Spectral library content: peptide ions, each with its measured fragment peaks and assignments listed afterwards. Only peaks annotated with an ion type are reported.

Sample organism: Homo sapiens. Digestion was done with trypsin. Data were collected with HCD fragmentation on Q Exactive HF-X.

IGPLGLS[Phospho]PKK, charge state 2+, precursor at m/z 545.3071
268.1675	35	b3+
362.7404	6	y7-H3PO4++
372.2632	22	y3+
411.2660	100	y8-H3PO4++
420.2596	8	b5-H2O+
439.7776	65	y9-H3PO4++
460.2523	39	y8++
488.7619	11	y9++
554.3650	9	y5-H3PO4+
611.3885	73	y6-H3PO4+
709.3641	45	y6+
724.4753	24	y7-H3PO4+
821.5341	22	y8-H3PO4+
822.4373	25	y7+
878.5469	44	y9-H3PO4+
919.4944	8	y8+
976.5154	29	y9+
Conf.: confident